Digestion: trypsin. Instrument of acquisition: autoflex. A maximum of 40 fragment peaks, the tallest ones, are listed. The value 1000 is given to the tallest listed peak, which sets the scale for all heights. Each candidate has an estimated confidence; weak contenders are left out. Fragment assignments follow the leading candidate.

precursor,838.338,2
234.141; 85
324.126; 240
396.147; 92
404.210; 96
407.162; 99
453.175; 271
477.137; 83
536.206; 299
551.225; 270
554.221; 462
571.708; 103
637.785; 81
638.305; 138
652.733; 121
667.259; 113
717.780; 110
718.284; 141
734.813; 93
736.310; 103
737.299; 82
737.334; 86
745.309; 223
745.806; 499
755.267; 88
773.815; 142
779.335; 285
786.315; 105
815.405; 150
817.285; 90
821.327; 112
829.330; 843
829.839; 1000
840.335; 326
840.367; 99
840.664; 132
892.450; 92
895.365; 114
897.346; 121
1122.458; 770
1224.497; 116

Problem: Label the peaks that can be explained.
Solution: 234.141 [y2+ +SK]; 551.225 [y5+ +SDD]; 779.335 [y7+ +ID]; 1122.458 [y10+ +PMD]; 745.309 [y13++ +HET]; 773.815 [y14++ +G]; 324.126 [b3+ +EGH]; 453.175 [b4+ +E]; 554.221 [b5+ +T]; 897.346 [b8+ +PMD]; 736.310 [y13-H2O++]; 536.206 [b5-H2O+]; 829.330 [precursor-H2O++]; 829.839 [precursor-NH3++]

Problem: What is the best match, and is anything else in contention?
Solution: EGHETPMDIDSDDSK (prob. 0.99)

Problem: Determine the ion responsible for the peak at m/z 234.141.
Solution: The signal at m/z 234.141 corresponds to y2+, namely the last 2 residues (SK), charge 1+.